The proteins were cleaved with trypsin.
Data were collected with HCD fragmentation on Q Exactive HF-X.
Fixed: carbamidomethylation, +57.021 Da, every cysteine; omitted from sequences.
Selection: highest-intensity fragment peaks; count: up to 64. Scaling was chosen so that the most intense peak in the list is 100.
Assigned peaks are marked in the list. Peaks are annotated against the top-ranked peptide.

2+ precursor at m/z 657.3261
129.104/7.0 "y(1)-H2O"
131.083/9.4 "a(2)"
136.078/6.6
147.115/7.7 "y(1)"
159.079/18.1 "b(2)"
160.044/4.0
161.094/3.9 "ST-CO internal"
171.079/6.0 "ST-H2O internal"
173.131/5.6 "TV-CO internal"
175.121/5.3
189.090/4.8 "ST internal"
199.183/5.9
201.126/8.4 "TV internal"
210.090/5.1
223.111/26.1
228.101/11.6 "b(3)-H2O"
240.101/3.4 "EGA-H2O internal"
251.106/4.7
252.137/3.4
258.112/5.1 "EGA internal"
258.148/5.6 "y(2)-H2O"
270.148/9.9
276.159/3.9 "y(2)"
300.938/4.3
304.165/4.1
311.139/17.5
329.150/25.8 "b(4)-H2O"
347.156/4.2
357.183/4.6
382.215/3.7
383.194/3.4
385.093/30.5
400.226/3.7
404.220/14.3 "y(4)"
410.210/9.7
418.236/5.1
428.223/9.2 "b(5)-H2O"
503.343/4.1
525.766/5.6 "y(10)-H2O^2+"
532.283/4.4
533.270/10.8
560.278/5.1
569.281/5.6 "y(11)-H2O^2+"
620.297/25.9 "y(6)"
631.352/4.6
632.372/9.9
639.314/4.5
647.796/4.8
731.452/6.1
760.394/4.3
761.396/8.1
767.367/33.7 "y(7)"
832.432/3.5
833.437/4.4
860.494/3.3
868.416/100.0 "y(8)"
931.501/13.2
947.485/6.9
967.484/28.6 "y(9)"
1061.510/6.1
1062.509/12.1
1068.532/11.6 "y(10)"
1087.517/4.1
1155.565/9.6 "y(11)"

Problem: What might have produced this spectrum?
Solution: ASSTVTFSEGAEK
Confidence: confident
Runners-up: -

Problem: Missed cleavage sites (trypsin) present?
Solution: Missed sites: 0.

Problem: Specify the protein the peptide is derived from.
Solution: YhgE/Pip domain-containing protein (MX635_09980, A0AAW8RAD5, Carnobacterium divergens), residues 211 to 223.

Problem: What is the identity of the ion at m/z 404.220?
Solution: m/z 404.220 = y(4); the last 4 residues (GAEK), charge 1+.